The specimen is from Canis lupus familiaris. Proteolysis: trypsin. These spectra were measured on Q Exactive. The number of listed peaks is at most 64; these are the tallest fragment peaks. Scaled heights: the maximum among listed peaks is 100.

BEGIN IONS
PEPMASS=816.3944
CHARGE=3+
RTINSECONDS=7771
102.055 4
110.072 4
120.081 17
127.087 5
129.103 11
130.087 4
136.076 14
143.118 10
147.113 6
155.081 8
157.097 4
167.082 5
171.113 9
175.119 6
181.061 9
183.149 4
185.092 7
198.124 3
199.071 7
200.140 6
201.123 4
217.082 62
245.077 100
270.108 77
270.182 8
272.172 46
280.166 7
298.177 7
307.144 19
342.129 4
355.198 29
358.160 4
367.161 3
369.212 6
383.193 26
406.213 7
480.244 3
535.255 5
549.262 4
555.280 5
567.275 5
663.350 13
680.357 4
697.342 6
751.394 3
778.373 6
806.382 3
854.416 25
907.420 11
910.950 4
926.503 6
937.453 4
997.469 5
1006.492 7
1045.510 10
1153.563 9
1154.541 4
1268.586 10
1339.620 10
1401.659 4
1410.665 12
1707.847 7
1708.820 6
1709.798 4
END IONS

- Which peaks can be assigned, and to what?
  147.113 [y1+ +K]; 307.144 [y2+ +C(cam)]; 406.213 [y3+ +V]; 535.255 [y4+ +E]; 663.350 [y5+ +K]; 778.373 [y6+ +D]; 907.420 [y7+ +E]; 1006.492 [y8+ +V]; 1153.563 [y9+ +F]; 1268.586 [y10+ +D]; 1339.620 [y11+ +A]; 1410.665 [y12+ +A]; 854.416 [y15++ +PSL]; 910.950 [y16++ +L]; 1045.510 [y19++ +PGD]; 697.342 [y19+++]; 245.077 [b2+ +DE]; 358.160 [b3+ +L]; 129.103 [y1-H2O+]; 130.087 [y1-NH3+]; 217.082 [a2+]; 127.087 [internal PG-CO]; 155.081 [internal PG]; 157.097 [internal PS-CO]; 167.082 [internal PS-H2O]; 185.092 [internal PS]; 201.123 [internal SL]; 270.108 [internal PGD]; 280.166 [internal LPS-H2O]; 298.177 [internal LPS]; 369.212 [internal PSLA]; 383.193 [internal LPGD]; 480.244 [internal PGDLP]; 555.280 [internal PSLAAD]; 567.275 [internal PGDLPS]; 102.055 [imm(E)]; 120.081 [imm(F)]

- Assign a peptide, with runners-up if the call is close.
  1) DELPGDLPSLAADFVEDKEVC(cam)K (99%)